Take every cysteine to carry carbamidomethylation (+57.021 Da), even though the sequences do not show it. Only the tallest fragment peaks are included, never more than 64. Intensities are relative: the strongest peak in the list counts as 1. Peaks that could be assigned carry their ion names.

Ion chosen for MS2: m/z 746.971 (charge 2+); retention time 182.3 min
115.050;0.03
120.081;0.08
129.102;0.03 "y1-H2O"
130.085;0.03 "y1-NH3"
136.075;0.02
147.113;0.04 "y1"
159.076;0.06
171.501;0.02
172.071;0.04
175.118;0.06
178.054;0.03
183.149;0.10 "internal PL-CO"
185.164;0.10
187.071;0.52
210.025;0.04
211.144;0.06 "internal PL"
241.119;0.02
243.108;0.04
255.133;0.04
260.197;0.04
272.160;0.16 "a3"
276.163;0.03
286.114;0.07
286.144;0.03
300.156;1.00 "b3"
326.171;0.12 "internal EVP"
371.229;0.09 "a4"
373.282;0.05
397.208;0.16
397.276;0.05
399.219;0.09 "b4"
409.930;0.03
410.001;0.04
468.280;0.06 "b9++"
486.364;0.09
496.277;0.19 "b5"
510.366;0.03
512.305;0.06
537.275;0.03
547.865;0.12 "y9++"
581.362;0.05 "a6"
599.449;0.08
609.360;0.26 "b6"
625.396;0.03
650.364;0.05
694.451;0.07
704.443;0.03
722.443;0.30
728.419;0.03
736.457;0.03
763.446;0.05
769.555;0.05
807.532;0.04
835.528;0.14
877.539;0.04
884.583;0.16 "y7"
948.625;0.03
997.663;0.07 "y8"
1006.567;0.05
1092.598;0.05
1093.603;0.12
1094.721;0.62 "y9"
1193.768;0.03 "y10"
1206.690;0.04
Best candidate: GIEVPLKPTVRRK (high, 98%)
Modifications: none
Share of listed intensity explained: 52%
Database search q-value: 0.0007
Precursor neutral mass: 1491.927 Da
Order not shown by the fragments: G1-E3, K7-T9, V10-R12

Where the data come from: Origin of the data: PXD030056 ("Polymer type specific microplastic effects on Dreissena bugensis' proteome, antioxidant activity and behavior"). Source organism: Dreissena rostriformis bugensis. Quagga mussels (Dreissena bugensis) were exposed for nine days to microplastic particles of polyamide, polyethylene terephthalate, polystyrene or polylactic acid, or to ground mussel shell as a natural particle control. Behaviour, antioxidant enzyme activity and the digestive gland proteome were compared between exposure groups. The sample: material: digestive gland. Peptides were generated by digestion with trypsin. Instrument = Q Exactive HF-X.